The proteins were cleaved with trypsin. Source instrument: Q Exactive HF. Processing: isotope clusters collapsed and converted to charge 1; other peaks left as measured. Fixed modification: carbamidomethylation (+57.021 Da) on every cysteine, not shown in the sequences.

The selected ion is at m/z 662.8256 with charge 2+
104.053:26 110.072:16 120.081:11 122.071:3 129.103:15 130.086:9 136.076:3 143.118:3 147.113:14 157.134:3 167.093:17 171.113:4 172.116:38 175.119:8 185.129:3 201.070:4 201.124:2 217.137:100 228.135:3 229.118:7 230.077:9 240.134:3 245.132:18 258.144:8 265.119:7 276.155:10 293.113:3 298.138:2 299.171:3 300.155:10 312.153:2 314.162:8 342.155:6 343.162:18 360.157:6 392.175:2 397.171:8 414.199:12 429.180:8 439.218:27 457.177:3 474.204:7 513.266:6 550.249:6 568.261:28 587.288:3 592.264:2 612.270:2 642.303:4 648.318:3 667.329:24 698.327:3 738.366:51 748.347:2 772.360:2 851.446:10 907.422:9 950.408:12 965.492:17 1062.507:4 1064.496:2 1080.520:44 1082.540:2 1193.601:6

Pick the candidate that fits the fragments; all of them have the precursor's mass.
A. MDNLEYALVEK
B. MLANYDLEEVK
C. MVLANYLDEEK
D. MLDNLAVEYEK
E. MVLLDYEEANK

(D)
Tally of matched b and y ions: 5 for A, 4 for B, 3 for C, 14 for D and 3 for E.

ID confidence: 99%
Peak labels: 104.053 imm(M) | 129.103 y1-H2O+ | 130.086 y1-NH3+ | 136.076 imm(Y) | 143.118 int(AV-CO) | 147.113 y1+ | 157.134 int(LA-CO) | 171.113 int(AV) | 185.129 int(LA) | 201.124 int(LD-CO) | 217.137 a2+ | 228.135 int(NL) | 229.118 int(LD) | 230.077 int(DN) | 245.132 b2+ | 258.144 y2-H2O+ | 265.119 int(EY-CO) | 276.155 y2+ | 293.113 int(EY) | 299.171 int(NLA) | 300.155 int(AVE) | 343.162 int(LDN) | 360.157 b3+ | 414.199 int(DNLA) | 439.218 y3+ | 457.177 b4-NH3+ | 474.204 b4+ | 550.249 y4-H2O+ | 568.261 y4+ | 587.288 b5+ | 667.329 y5+ | 738.366 y6+ | 851.446 y7+ | 965.492 y8+ | 1062.507 y9-H2O+ | 1080.520 y9+ | 1193.601 y10+